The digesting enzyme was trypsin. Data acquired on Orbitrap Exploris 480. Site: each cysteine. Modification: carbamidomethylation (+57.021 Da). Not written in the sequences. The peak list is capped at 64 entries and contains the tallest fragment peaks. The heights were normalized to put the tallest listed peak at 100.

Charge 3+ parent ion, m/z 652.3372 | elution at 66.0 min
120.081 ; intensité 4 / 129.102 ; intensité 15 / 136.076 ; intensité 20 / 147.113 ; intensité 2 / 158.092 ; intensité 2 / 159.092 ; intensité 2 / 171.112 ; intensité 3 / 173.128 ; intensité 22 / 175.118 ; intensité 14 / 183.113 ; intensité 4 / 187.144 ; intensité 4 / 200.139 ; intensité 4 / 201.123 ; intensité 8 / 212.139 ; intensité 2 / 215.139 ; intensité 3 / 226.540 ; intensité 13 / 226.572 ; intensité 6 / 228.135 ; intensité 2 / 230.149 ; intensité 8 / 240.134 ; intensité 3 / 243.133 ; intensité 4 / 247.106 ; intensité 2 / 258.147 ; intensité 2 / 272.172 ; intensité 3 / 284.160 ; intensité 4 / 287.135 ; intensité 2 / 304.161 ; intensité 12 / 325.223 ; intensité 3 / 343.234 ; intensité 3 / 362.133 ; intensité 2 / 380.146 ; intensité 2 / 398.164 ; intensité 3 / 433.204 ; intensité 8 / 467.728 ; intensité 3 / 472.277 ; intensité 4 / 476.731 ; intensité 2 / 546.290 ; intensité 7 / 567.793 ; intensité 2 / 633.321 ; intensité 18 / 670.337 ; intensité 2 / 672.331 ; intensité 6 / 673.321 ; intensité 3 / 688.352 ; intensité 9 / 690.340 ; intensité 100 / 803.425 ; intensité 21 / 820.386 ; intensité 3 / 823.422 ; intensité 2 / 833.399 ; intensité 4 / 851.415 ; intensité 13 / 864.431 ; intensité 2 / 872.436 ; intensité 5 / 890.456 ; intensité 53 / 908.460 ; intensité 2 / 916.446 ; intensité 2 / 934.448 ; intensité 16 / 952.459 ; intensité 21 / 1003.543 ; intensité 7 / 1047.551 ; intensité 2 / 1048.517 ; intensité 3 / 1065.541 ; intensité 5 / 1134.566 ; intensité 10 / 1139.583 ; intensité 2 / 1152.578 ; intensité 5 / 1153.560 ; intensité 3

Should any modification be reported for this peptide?
No modifications to list.

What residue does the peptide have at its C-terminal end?
Residue: arginine (R).

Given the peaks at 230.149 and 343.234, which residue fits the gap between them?
They sit 113.085 apart, and that matches leucine or isoleucine (L/I) (residue mass 113.084).

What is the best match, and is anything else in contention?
{"TKIETDYTISIGSIEER": "95%"}

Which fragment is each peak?
y6 690.340
y8 890.456
int. IS-CO 173.128
y7 803.425
b8 952.459
imm Y 136.076
y5 633.321
b8-H2O 934.448
y1 175.118
b7 851.415
y2 304.161
b10-H2O 1134.566
b6 688.352
int. IS 201.123
y3 433.204
b2 230.149
y9 1003.543
y4 546.290
y6-H2O 672.331
b9 1065.541
b10 1152.578
int. IS-H2O 183.113
b4 472.277
int. TI-CO 187.144
int. IE 243.133
b7-H2O 833.399
y6-NH3 673.321
int. TI 215.139
b3 343.234
b8-H2O 2+ 467.728
b3-H2O 325.223
int. IG 171.112
b9-NH3 1048.517
b8 2+ 476.731
int. TDY 380.146
a7 823.422
b2-H2O 212.139
int. TDY-H2O 362.133
y2-NH3 287.135
y1-NH3 158.092
b6-H2O 670.337
b10-H2O 2+ 567.793

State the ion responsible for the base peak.
What appears at m/z 690.340 is y6, namely the last 6 residues (GSIEER), charge 1+.